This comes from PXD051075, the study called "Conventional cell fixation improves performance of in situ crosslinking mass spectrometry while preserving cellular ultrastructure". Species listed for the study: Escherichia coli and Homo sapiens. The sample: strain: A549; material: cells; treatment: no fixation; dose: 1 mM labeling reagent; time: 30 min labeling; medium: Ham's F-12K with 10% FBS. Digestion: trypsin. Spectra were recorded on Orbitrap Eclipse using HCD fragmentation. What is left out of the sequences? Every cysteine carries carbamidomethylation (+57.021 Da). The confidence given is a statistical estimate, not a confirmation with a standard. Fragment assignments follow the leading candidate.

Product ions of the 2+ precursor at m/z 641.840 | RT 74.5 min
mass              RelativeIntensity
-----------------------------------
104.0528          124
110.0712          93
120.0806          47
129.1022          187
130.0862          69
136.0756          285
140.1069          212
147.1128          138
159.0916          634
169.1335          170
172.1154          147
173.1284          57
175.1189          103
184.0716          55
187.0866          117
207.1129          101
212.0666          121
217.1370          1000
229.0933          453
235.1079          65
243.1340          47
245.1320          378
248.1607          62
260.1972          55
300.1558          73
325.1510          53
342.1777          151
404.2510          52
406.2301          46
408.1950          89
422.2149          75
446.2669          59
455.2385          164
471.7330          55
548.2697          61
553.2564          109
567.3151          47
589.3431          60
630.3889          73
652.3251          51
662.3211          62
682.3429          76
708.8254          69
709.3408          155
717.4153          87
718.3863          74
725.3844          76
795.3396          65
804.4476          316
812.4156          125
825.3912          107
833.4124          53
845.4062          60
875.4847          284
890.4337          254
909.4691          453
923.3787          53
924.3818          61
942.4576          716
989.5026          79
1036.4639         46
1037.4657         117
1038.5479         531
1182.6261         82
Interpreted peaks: 147.1128 = y_1+, 260.1972 = y_2+, 630.3889 = y_5+, 717.4153 = y_6+, 804.4476 = y_7+, 875.4847 = y_8+, 1038.5479 = y_9+, 245.1320 = b_2+, 408.1950 = b_3+, 129.1022 = y_1-H2O+, 130.0862 = y_1-NH3+, 567.3151 = y_10-H2O++, 217.1370 = a_2+, 300.1558 = int(DAI), 104.0528 = Imm-M, 136.0756 = Imm-Y
Candidate sequences:
  MIYASSK(prop)DAIK (0.90)
Chemical formula: C57H95N13O18S
Share of listed intensity explained: 38%
Bond coverage: 7 of 10
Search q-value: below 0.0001
Measured neutral mass: 1281.665 Da
Order not fixed by the main ion series: M1-I2, K7-A9